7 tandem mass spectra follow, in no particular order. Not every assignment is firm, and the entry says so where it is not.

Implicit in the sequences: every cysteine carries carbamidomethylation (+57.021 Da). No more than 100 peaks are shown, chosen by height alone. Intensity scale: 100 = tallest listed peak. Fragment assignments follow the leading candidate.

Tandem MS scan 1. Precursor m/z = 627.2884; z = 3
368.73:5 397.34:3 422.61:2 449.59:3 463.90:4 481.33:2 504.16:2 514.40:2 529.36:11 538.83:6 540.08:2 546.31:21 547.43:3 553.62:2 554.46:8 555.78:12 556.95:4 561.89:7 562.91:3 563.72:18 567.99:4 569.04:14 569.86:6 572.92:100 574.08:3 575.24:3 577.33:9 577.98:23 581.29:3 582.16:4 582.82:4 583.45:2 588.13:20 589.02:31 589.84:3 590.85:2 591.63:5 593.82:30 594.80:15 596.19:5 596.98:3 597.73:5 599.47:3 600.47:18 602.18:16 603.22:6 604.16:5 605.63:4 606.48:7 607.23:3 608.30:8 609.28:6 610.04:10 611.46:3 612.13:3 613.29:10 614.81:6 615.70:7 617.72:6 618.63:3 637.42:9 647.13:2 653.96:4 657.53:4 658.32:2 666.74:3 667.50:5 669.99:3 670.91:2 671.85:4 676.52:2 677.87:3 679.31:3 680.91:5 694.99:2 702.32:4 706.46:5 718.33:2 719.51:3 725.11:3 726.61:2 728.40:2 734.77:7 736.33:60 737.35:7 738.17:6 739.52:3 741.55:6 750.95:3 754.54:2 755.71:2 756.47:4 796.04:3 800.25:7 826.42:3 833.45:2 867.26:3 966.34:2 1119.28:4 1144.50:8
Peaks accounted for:
706.46,y6
1144.50,y10
572.92,y10^2
593.82,y16^3
637.42,b6
736.33,b7 +V
833.45,b8 +P
588.13,b11^2 +SSS[Phospho]
563.72,y10-H2O^2
613.29,y11-H2O^2
538.83,b11-H3PO4^2
Hits:
1. THLADVVPSSS[Phospho]PTTMEK 55%
2. THLADVVPSS[Phospho]SPTTMEK 25%
3. THLADVVPS[Phospho]SSPTTMEK 15%
Same sequence; the site is what is uncertain.

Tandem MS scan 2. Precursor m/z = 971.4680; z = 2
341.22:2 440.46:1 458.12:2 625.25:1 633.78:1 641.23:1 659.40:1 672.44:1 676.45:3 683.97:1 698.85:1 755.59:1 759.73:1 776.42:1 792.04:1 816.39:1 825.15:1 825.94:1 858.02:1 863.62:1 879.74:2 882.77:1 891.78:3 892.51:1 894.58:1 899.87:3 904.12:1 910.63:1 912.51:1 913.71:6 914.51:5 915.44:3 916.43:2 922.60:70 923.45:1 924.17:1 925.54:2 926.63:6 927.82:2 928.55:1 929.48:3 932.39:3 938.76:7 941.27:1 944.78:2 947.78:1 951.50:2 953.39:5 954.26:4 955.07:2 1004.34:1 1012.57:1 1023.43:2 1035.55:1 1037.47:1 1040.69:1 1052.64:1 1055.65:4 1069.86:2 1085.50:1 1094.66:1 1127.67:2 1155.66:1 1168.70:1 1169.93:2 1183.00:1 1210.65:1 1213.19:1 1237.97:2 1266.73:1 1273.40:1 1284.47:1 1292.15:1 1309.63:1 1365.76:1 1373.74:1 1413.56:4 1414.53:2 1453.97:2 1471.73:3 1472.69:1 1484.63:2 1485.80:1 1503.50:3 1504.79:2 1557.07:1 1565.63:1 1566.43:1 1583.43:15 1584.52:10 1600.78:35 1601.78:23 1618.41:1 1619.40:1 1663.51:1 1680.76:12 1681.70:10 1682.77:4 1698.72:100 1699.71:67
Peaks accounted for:
676.45,b6
1413.56,b12
1484.63,b13 +A
1698.72,b15 +VD
1055.65,y10-H3PO4
929.48,b9-H3PO4
1085.50,b10-H3PO4
1600.78,b15-H3PO4
1680.76,b15-H2O
922.60,precursor-H3PO4^2
1414.53,b12 13C
1601.78,b15-H3PO4 13C
1699.71,b15 13C
Hits:
1. NLYGEVIGT[Phospho]RTEAVDPK 90%
2. NLYGEVIGTRT[Phospho]EAVDPK 10%
Same sequence; the site is what is uncertain.

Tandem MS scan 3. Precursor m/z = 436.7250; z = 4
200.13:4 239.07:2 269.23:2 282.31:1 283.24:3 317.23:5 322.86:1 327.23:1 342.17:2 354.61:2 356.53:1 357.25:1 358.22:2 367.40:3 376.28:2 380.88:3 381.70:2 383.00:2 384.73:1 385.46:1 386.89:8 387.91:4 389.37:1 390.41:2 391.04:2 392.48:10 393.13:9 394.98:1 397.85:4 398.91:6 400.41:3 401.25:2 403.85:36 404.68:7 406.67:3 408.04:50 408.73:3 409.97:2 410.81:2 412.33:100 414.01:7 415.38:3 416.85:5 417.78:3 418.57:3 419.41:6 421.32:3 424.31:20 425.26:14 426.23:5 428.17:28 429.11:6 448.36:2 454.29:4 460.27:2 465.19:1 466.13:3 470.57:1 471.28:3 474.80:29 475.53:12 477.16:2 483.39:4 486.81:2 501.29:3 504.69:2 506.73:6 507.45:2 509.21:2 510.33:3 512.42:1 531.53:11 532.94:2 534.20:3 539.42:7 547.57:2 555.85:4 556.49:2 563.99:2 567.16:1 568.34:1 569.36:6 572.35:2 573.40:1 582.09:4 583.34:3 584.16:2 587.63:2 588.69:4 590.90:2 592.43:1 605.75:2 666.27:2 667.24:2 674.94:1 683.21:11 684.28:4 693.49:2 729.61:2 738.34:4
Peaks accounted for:
424.31,y7^2
474.80,y8^2 +T
531.53,y9^2 +L
200.13,b2 +KA
683.21,b6
269.23,b3-H3PO4
471.28,b5-H3PO4
400.41,b8-H3PO4^2
386.89,y10-H2O^3 or y10-NH3^3
412.33,precursor-H3PO4^4
684.28,b6 13C
Hits:
1. KAS[Phospho]SDNLTHQPPLKK 70%
2. KASS[Phospho]DNLTHQPPLKK 30%
Same sequence; the site is what is uncertain.

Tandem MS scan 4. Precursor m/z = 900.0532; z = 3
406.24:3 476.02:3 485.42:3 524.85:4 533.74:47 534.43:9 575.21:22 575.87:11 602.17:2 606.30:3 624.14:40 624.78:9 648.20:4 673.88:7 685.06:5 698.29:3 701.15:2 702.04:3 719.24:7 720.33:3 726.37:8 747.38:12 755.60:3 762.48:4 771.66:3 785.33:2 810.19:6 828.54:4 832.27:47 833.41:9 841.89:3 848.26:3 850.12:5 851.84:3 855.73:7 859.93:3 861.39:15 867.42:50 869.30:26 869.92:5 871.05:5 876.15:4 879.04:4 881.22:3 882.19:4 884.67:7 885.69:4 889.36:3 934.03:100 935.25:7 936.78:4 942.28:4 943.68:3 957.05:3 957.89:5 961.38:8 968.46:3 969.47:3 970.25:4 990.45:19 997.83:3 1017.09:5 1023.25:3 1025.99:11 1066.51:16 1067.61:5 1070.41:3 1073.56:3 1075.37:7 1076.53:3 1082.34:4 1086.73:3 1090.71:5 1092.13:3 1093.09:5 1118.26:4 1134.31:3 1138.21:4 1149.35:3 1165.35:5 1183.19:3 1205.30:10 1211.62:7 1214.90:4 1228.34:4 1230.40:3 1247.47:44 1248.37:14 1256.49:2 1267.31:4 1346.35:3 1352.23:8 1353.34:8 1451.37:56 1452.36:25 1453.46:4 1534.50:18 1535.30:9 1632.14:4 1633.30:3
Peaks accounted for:
785.33,y7
1066.51,y10 +PPS
533.74,y10^2
1247.47,y11 +T[Phospho]
624.14,y11^2
1346.35,y12 +V
673.88,y12^2
747.38,y13^2 +F
869.30,y15^2 +DE
934.03,y16^2 +E
990.45,y17^2 +I
1025.99,y18^2 +A
1211.62,y21^2 +ELE
648.20,b5
719.24,b6 +A
832.27,b7 +I
961.38,b8 +E
1205.30,b10 +DE
1451.37,b12 +FV
726.37,b12^2
968.46,y10-H3PO4
1149.35,y11-H3PO4
575.21,y11-H3PO4^2
698.29,y13-H3PO4^2
701.15,b6-H2O
1534.50,b13-H3PO4
867.42,precursor-H3PO4^3
720.33,b6 13C
833.41,b7 13C
1067.61,y10 13C
1248.37,y11 13C
1452.36,b12 13C
1535.30,b13-H3PO4 13C
Hits:
1. FEELEAIEDEFVT[Phospho]PPSS[Phospho]PTSSVK 50%
2. FEELEAIEDEFVT[Phospho]PPSSPTS[Phospho]SVK 20%
3. FEELEAIEDEFVT[Phospho]PPSSPTSS[Phospho]VK 10%
4. FEELEAIEDEFVT[Phospho]PPSSPT[Phospho]SSVK 5%
Same sequence; the site is what is uncertain.

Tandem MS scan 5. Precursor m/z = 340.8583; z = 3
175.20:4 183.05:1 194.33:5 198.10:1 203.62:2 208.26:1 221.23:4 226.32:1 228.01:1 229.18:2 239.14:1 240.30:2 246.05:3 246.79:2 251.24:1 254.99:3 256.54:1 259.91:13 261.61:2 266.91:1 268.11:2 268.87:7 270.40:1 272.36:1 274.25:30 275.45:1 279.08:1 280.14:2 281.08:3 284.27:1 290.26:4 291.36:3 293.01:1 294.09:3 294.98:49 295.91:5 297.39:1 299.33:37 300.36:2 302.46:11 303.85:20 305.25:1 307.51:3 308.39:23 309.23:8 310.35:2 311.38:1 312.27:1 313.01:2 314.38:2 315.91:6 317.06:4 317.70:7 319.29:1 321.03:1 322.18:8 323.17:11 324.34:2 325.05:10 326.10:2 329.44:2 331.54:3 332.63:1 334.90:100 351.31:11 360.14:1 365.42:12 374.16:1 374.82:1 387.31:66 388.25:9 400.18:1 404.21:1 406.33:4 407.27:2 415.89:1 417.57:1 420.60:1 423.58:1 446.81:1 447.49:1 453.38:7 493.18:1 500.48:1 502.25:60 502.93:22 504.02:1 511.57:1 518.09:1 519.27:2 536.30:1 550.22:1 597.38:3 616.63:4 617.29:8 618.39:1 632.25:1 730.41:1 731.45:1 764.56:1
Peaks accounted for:
175.20,y1 +R
274.25,y2 +V
387.31,y3 +L
194.33,y3^2
597.38,y5 +PL
299.33,y5^2
317.70,b5^2
617.29,b5-NH3
268.87,b5-H3PO4^2
325.05,b6-H3PO4^2
365.42,b6-H2O^2
229.18,a2
308.39,precursor-H3PO4^3
334.90,precursor-H2O^3
388.25,y3 13C
618.39,b5-NH3 13C
Hits:
1. QKS[Phospho]PLLVR 99%

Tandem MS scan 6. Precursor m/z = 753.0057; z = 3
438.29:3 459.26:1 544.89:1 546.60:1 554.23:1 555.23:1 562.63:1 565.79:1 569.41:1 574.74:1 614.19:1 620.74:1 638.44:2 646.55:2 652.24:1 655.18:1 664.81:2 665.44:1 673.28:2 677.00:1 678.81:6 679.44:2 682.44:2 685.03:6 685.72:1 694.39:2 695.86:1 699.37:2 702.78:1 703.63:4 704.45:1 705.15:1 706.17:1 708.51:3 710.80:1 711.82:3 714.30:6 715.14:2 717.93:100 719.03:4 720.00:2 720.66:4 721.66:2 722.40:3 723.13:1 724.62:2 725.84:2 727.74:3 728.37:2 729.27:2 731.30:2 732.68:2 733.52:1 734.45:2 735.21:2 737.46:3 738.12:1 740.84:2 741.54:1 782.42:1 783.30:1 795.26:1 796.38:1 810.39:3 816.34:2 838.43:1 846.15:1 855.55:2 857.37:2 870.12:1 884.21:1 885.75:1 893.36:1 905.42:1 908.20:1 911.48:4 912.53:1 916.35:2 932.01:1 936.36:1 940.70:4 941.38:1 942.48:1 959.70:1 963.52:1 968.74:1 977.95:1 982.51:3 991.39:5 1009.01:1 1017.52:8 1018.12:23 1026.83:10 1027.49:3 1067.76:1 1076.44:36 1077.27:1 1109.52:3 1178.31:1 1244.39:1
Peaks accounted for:
438.29,b5
911.48,b10
1109.52,b12 +PT
991.39,b20^2
1026.83,b21^2 +A
1076.44,b22^2 +V
982.51,b20-H2O^2
1018.12,b21-H2O^2
912.53,b10 13C
Hits:
1. VGPAISLSADPTS[Phospho]PTS[Phospho]PAATAVS 75%
2. another sequence or form 25%

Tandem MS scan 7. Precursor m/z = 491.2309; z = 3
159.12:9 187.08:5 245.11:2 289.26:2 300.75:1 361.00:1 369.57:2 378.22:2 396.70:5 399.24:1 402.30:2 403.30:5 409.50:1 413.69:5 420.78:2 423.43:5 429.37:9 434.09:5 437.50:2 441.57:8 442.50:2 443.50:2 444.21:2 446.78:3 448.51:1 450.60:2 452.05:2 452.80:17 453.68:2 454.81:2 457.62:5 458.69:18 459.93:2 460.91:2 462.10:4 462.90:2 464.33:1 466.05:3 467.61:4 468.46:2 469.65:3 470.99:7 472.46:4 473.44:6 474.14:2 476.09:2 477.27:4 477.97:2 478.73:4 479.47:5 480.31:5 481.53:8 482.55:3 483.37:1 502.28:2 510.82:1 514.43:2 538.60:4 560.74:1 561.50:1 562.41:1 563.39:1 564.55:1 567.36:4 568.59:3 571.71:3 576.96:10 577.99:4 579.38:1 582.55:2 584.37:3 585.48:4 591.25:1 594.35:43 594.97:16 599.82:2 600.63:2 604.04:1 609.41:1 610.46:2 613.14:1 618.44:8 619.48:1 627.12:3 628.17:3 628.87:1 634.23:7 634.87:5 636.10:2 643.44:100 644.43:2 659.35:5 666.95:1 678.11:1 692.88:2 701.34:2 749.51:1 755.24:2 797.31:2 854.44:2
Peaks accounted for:
402.30,y3 +LNR
618.44,y5 +ES
643.44,y11^2
429.37,y11^3
187.08,b2 +SV
755.24,b7
854.44,b8 +V
594.35,y11-H3PO4^2
159.12,a2
458.69,precursor-H3PO4^3
619.48,y5 13C
Hits:
1. SVSS[Phospho]GEKVESLNR 75%
2. SVS[Phospho]SGEKVESLNR 20%
Same sequence; the site is what is uncertain.

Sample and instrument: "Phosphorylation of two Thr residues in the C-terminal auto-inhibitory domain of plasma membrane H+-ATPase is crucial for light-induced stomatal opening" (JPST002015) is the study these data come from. The sample was taken from Arabidopsis thaliana. The study asks how blue light activates the plasma membrane H+-ATPase in Arabidopsis guard cells. Guard cell protoplasts pre-illuminated with red light were given a blue light pulse and sampled before and at timepoints after the pulse for phosphoproteome analysis. Site-directed mutants of AHA1 phosphosites were used to test function. The peptides result from digestion with trypsin. The data come from LTQ Orbitrap. The fragment scans are low resolution (about ±0.5 m/z).